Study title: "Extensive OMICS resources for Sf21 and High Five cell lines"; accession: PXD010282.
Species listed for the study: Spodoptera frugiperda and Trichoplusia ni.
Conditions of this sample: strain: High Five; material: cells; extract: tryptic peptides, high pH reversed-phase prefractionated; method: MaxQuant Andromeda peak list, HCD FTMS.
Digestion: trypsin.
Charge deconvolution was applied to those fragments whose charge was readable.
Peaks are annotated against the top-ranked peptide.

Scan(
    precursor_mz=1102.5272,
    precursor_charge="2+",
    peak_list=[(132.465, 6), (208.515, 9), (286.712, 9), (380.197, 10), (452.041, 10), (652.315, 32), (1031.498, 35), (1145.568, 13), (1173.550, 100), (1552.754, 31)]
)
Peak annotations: 652.315 y5+ | 1031.498 y9+ | 1173.550 b10+ | 1552.754 b14+
Leading candidate: RLSEEAPNFEPPGQPC[Carbamidomethyl]TFK - 0.60
Neutral mass: 2203.040 Da